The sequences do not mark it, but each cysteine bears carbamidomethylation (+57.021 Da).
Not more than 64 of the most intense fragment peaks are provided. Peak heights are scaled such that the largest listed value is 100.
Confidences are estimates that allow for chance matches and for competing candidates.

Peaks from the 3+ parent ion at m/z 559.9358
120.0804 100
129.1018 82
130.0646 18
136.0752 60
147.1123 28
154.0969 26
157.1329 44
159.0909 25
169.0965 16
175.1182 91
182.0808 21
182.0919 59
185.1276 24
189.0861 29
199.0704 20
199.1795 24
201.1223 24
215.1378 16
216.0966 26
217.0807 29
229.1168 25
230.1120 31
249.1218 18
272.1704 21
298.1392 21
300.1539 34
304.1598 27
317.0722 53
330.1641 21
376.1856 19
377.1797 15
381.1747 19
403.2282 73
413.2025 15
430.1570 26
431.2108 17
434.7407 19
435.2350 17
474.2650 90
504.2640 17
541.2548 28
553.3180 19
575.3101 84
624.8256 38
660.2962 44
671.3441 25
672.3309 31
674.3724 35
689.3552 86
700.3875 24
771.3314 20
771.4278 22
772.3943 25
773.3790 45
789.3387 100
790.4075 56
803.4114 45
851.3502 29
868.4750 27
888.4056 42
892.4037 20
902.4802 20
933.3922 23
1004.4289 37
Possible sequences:
1) KSEWEEVTNTAVER | 99%
Matched intensity: 41%
Bond coverage: 9 of 13
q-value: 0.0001
Species: Mus musculus
Neutral mass: 1676.786 Da
Residues the ladder does not order: K1-E5
Fragment ions: 159.0909 (imm. W), 175.1182 (y1), 300.1539 (int(AVE)), 304.1598 (y2), 330.1641 (int(EVT)), 403.2282 (y3), 474.2650 (y4), 575.3101 (y5), 660.2962 (b5), 671.3441 (y6-H2O), 672.3309 (y6-NH3), 689.3552 (y6), 771.3314 (b6-H2O), 772.3943 (y7-H2O), 773.3790 (y7-NH3), 789.3387 (b6), 790.4075 (y7), 888.4056 (b7)

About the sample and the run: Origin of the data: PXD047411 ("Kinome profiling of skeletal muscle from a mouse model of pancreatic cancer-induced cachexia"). Taxon: Mus musculus. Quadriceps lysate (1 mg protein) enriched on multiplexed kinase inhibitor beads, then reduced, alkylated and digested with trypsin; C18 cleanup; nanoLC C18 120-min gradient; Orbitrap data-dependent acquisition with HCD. The sample: strain: C57BL/6J; material: quadriceps muscle; extract: multiplexed kinase inhibitor bead enrichment. Proteins were cut into peptides with trypsin. The instrument was Q Exactive HF, and the fragmentation method was HCD.